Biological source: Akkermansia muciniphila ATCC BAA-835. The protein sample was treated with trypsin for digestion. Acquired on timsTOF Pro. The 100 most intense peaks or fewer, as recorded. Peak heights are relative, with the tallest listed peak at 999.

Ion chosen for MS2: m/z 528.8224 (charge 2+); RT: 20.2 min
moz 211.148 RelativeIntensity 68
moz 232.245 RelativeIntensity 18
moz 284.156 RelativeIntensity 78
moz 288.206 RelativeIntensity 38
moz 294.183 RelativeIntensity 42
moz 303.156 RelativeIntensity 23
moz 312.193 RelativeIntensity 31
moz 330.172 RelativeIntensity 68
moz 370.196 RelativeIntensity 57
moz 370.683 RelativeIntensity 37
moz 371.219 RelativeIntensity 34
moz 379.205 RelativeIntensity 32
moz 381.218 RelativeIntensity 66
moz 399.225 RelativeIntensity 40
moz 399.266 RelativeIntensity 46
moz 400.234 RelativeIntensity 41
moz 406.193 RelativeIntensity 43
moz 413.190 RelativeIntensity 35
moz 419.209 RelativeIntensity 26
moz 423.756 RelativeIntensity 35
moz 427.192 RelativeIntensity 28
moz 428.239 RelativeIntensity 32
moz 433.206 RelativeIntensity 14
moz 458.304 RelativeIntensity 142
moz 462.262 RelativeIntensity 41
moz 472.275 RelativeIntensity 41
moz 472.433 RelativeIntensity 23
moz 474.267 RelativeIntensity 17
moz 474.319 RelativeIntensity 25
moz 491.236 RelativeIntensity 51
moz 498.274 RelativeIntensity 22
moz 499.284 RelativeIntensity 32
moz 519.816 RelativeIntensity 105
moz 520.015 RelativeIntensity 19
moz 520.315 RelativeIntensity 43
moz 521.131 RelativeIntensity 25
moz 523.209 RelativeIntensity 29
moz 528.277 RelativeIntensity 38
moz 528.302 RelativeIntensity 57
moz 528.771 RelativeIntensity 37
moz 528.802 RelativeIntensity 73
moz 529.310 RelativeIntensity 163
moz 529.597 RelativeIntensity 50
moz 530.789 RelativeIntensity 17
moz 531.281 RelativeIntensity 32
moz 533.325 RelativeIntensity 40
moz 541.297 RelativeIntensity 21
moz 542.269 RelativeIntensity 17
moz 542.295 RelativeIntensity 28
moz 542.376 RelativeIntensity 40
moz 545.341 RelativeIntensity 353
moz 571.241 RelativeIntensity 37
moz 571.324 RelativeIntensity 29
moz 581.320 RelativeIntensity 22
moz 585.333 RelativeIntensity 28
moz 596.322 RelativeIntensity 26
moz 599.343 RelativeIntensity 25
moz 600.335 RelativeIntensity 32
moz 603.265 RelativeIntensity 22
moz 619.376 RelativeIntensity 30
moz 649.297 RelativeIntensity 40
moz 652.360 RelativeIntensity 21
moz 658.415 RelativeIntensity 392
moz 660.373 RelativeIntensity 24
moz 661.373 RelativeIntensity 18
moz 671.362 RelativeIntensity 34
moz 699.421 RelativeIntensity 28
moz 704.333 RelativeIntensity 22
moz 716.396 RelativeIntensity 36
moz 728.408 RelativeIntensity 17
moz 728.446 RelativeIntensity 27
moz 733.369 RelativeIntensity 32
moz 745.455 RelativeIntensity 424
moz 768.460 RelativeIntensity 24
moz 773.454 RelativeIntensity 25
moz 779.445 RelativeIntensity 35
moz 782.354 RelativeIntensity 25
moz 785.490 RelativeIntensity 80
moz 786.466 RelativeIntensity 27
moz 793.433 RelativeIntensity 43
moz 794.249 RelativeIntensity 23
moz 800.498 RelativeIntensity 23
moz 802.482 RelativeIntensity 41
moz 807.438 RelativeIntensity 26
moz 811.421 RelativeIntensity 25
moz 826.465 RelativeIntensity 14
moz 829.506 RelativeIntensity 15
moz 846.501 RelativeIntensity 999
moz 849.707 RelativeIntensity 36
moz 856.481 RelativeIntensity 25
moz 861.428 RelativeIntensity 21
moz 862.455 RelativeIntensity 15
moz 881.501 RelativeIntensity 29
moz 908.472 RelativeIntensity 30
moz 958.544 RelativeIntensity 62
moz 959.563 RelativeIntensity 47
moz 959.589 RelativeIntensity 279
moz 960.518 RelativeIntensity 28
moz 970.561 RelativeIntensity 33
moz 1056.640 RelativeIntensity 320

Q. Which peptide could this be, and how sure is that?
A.
#1 PLTSLSGILR (confident)

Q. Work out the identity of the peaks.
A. 288.21 y2 +LR | 458.30 y4 +GI | 545.34 y5 +S | 658.42 y6 +L | 745.46 y7 +S | 846.50 y8 +T | 423.76 y8^2 | 959.59 y9 +L | 211.15 b2 +PL | 312.19 b3 +T | 399.23 b4 +S | 599.34 b6 +LS | 294.18 b3-18 | 381.22 b4-18 | 581.32 b6-18 | 519.82 p-18^2 | 1056.64 p | 520.32 p-18^2 isotope